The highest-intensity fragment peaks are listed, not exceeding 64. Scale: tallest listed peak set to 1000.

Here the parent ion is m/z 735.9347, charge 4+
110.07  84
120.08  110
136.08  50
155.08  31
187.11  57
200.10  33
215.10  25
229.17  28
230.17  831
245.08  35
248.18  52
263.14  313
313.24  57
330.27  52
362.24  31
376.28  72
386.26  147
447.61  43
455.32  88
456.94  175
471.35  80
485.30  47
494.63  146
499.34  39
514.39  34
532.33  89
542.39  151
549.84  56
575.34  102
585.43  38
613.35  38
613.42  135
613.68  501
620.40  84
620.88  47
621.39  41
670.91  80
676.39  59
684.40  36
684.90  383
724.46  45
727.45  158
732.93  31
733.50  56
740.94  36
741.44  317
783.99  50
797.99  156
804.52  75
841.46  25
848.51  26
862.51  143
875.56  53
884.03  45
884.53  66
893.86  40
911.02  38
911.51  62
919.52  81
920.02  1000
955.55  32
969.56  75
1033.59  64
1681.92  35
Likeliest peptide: (+229.16)-EK(+229.16)RPEAAQLLEDVQAALK(+229.16)PF
Match probability: 99%
Modifications: a TMT 6/10/11-plex tag on the N-terminus, a TMT 6/10/11-plex tag on K2 and a TMT 6/10/11-plex tag on K18
Formula: C125[13C]12H225N30[15N]3O37
Calculated mass: 2939.7053 Da
Cleavages seen: 12 of 19
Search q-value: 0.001
Species: Homo sapiens
Precursor neutral mass: 2939.710 Da
Peptide ends: one end was not made by the enzyme
Marked peaks:
110.07  84 ?
120.08  110 Imm-F
136.08  50 ?
155.08  31 ?
187.11  57 internal-DV-CO
200.10  33 internal-AQ
215.10  25 internal-DV
229.17  28 ?
230.17  831 tag ion
245.08  35 internal-ED
248.18  52 ?
263.14  313 y2
313.24  57 ?
330.27  52 ?
362.24  31 ?
376.28  72 ?
386.26  147 ?
447.61  43 ?
455.32  88 internal-K(+229.16)P
456.94  175 b8+++
471.35  80 internal-LK(+229.16)
485.30  47 ?
494.63  146 b9+++
499.34  39 ?
514.39  34 ?
532.33  89 b10+++
542.39  151 internal-ALK(+229.16)
549.84  56 b5++
575.34  102 b11+++
585.43  38 ?
613.35  38 ?
613.42  135 internal-AALK(+229.16)
613.68  501 b12+++
620.40  84 y3
620.88  47 b7++
621.39  41 ?
670.91  80 ?
676.39  59 b8-NH3++
684.40  36 ?
684.90  383 b8++
724.46  45 ?
727.45  158 ?
732.93  31 b9-NH3++
733.50  56 ?
740.94  36 ?
741.44  317 b9++
783.99  50 ?
797.99  156 b10++
804.52  75 y5
841.46  25 ?
848.51  26 ?
862.51  143 b11++
875.56  53 y6
884.03  45 ?
884.53  66 ?
893.86  40 ?
911.02  38 b12-H2O++
911.51  62 b12-NH3++
919.52  81 ?
920.02  1000 b12++
955.55  32 ?
969.56  75 b13++
1033.59  64 b14++
1681.92  35 ?

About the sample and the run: The sample was taken from Homo sapiens. The study asks how homozygous knockout of HBB in the human erythroid progenitor cell line HUDEP2 leads to up-regulation of HBG1/2 (fetal globin). Wild-type and HBB-knockout cells (three biological replicates each) were compared by ATAC-seq, RNA-seq, TMT-labelled proteomics and TiO2-enriched phosphoproteomics. The sample: strain: HUDEP2; material: cells; mixed conditions: wild type and HBB knockout. The protease used was trypsin. The fragmentation method was HCD, and the measurements were made on LTQ Orbitrap.